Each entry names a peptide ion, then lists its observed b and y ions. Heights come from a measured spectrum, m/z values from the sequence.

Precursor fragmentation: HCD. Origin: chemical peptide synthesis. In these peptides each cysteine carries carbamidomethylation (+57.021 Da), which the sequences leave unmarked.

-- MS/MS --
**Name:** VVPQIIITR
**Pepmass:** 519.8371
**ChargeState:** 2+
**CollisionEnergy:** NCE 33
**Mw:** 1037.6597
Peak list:
	175.1190, 0.041 (y1)
	199.1441, 0.078 (b2)
	251.6710, 0.003 (y4^2)
	276.1666, 0.025 (y2)
	372.2423, 0.010 (y6^2)
	389.2507, 0.059 (y3)
	420.7687, 1.000 (y7^2)
	470.3029, 0.016 (y8^2)
	502.3347, 0.186 (y4)
	615.4188, 0.430 (y5)
	743.4774, 0.149 (y6)
	840.5302, 0.501 (y7)
	939.5986, 0.003 (y8)

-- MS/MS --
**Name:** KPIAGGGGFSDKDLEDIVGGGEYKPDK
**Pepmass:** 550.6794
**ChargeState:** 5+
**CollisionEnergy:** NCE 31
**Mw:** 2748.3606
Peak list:
	147.1128, 0.079 (y1)
	226.1550, 0.040 (b2)
	262.1397, 0.026 (y2)
	262.6632, 0.005 (b6^2)
	291.1739, 0.011 (b7^2)
	319.6847, 0.010 (b8^2)
	325.6790, 0.026 (y5^2)
	339.2391, 0.052 (b3)
	350.5136, 0.051 (y10^3)
	359.1925, 0.189 (y3)
	388.2083, 0.010 (y11^3)
	390.2003, 0.010 (y6^2)
	393.2189, 0.011 (b9^2)
	410.2762, 0.047 (b4)
	418.7111, 0.086 (y7^2)
	447.2218, 0.170 (y8^2)
	467.2976, 0.031 (b5)
	475.7325, 1.000 (y9^2)
	487.2875, 0.054 (y4)
	494.2484, 0.007 (b11^2)
	524.3191, 0.048 (b6)
	525.2667, 0.633 (y10^2)
	558.2958, 0.015 (b12^2)
	581.3406, 0.071 (b7)
	581.8088, 0.034 (y11^2)
	588.3001, 0.007 (y16^3)
	615.8093, 0.146 (b13^2)
	626.6424, 0.008 (y17^3)
	638.3621, 0.233 (b8)
	650.3508, 0.104 (y5)
	655.6531, 0.064 (y18^3)
	672.3513, 0.138 (b14^2)
	703.8436, 0.007 (y13^2)
	704.6759, 0.013 (y19^3)
	736.8726, 0.077 (b15^2)
	779.3934, 0.018 (y6)
	794.3861, 0.548 (b16^2)
	836.4149, 0.034 (y7)
	850.9282, 0.096 (b17^2)
	872.4625, 0.020 (b10)
	893.4363, 0.060 (y8)
	950.4578, 0.211 (y9)
	987.4894, 0.036 (b11)
	1049.5262, 0.032 (y10)
	1050.5159, 0.013 (b22^2)
	1115.5844, 0.010 (b12)
	1230.6113, 0.008 (b13)

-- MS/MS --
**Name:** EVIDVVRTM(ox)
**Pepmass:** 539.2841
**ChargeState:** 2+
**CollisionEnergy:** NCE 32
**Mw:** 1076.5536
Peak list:
	166.0532, 1.000 (y1)
	229.1183, 0.708 (b2)
	267.1009, 0.550 (y2)
	423.2020, 0.209 (y3)
	522.2704, 0.473 (y4)

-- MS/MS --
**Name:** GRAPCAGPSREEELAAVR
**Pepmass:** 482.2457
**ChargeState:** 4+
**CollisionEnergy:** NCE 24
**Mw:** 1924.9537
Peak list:
	173.1159, 0.012 (y3^2)
	175.1190, 0.090 (y1)
	208.6344, 0.034 (y4^2)
	265.1765, 0.028 (y5^2)
	271.6288, 0.093 (b5^2)
	274.1874, 0.072 (y2)
	285.1670, 0.041 (b3)
	307.1474, 0.178 (b6^2)
	335.6581, 0.304 (b7^2)
	345.2245, 0.282 (y3)
	384.1845, 0.027 (b8^2)
	416.2616, 0.490 (y4)
	419.5580, 0.156 (y11^3)
	438.5651, 0.053 (y12^3)
	466.5457, 0.045 (b13^3)
	529.3456, 0.095 (y5)
	536.7909, 0.029 (y9^2)
	542.2504, 0.091 (b5)
	547.9386, 0.049 (y15^3)
	580.3069, 0.105 (y10^2)
	613.2875, 0.090 (b6)
	628.8333, 1.000 (y11^2)
	634.7936, 0.122 (b12^2)
	657.3441, 0.491 (y12^2)
	670.3090, 0.133 (b7)
	692.8626, 0.138 (y13^2)
	699.3149, 0.880 (b13^2)
	755.8570, 0.333 (b14^2)
	791.3755, 0.060 (b15^2)

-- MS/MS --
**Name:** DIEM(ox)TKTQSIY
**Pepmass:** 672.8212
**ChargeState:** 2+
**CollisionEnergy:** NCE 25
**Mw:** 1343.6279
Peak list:
	182.0812, 0.948 (y1)
	229.1183, 0.433 (b2)
	295.1652, 0.423 (y2)
	358.1609, 0.279 (b3)
	382.1973, 0.091 (y3)
	482.2262, 0.136 (b8^2)
	494.2444, 0.040 (y8^2)
	505.1963, 0.209 (b4)
	510.2558, 0.025 (y4)
	525.7422, 0.770 (b9^2)
	558.7657, 0.243 (y9^2)
	582.2843, 0.114 (b10^2)
	606.2440, 0.145 (b5)
	611.3035, 0.035 (y5)
	734.3389, 0.060 (b6)
	739.3985, 0.160 (y6)
	835.3866, 0.096 (b7)
	840.4462, 0.231 (y7)
	963.4452, 0.255 (b8)
	987.4816, 0.269 (y8)
	1050.4772, 1.000 (b9)
	1116.5242, 0.234 (y9)
	1163.5613, 0.214 (b10)

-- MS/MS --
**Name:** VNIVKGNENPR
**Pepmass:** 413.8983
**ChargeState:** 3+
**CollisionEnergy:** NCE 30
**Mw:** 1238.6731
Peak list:
	175.1190, 0.049 (y1)
	214.1186, 0.281 (b2)
	272.1717, 0.234 (y2)
	327.2027, 0.076 (b3)
	386.2146, 0.139 (y3)
	407.7119, 0.699 (y7^2)
	457.2462, 0.398 (y8^2)
	513.7881, 0.164 (y9^2)
	515.2573, 0.071 (y4)
	570.8096, 0.408 (y10^2)
	629.3002, 0.094 (y5)
	686.3217, 1.000 (y6)
	814.4166, 0.593 (y7)
	913.4850, 0.311 (y8)

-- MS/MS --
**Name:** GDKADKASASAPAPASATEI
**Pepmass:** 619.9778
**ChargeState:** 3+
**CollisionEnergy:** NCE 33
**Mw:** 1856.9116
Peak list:
	132.1019, 0.224 (y1)
	173.0557, 0.014 (b2)
	261.1445, 0.079 (y2)
	301.1506, 0.016 (b3)
	343.6770, 0.006 (b7^2)
	362.1922, 0.074 (y3)
	372.1878, 0.054 (b4)
	387.1931, 0.011 (b8^2)
	422.7116, 0.031 (b9^2)
	433.2293, 0.007 (y4)
	466.2276, 0.028 (b10^2)
	487.2147, 0.083 (b5)
	501.7462, 0.148 (b11^2)
	520.2613, 0.015 (y5)
	550.2725, 0.168 (b12^2)
	585.7911, 1.000 (b13^2)
	591.2985, 0.014 (y6)
	615.3097, 0.040 (b6)
	634.3175, 0.101 (b14^2)
	669.8361, 0.293 (b15^2)
	686.3468, 0.050 (b7)
	688.3512, 0.039 (y7)
	713.3521, 0.114 (b16^2)
	748.8706, 0.050 (b17^2)
	759.3883, 0.008 (y8)
	773.3788, 0.038 (b8)
	799.3945, 0.041 (b18^2)
	844.4159, 0.054 (b9)
	856.4411, 0.013 (y9)
	863.9158, 0.010 (b19^2)
	931.4479, 0.052 (b10)
	1002.4850, 0.230 (b11)
	1099.5378, 0.018 (b12)
	1170.5750, 0.256 (b13)
	1172.5793, 0.016 (y13)